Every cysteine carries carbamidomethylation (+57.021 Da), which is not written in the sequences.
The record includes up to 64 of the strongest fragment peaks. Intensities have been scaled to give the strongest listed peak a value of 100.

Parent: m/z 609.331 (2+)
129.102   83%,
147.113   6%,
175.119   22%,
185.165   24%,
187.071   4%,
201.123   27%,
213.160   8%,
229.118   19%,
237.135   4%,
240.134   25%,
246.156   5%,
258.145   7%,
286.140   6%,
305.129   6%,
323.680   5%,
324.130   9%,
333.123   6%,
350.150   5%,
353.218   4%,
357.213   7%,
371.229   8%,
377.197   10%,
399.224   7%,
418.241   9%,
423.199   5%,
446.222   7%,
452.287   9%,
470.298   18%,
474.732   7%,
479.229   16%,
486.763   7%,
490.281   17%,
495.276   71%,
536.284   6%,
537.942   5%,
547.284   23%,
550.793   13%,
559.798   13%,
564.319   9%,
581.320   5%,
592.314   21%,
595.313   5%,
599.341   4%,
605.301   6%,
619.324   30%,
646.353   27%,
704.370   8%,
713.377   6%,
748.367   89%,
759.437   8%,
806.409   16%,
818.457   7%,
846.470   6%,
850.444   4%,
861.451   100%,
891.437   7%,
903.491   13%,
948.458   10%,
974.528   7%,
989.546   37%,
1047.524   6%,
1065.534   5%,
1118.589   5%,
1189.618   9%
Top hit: VEKLEEIMAR
Reliability: 0.99
Modified residues: none
Elemental formula: C52H92N14O17S
Calculated mass: 1216.6486 Da
Intensity explained: 56%
Bond coverage: 9 of 9
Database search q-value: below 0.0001
From protein: P-type Zn(2+) transporter (SMUL_1016, A0AA86E1Y7)
Protein's organism: Sulfurospirillum multivorans
Neutral mass: 1216.647 Da
Order not shown by the fragments: none
Annotation: 175.119 = y1 | 201.123 = a2 | 229.118 = b2 | 240.134 = int EK-18 | 246.156 = y2 | 258.145 = int EK | 353.218 = int EKL-18 | 357.213 = b3 | 371.229 = int EKL | 377.197 = y3 | 452.287 = b4-18 | 470.298 = b4 | 486.763 = b8^2 | 490.281 = y4 | 495.276 = y8^2 | 550.793 = y9-18^2 | 559.798 = y9^2 | 599.341 = b5 | 619.324 = y5 | 748.367 = y6 | 861.451 = y7 | 989.546 = y8 | 1118.589 = y9

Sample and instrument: Species in the dataset: Sulfurospirillum multivorans and Sulfurospirillum cavolei NBRC 109482. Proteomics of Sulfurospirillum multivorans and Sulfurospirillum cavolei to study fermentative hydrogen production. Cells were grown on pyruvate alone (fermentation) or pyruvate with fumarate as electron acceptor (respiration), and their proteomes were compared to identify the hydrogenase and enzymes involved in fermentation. Conditions of this sample: material: cells; extract: crude extract, short SDS gel cleanup. Digestion of the proteins employed trypsin. MS/MS on Orbitrap Fusion, fragmentation by HCD.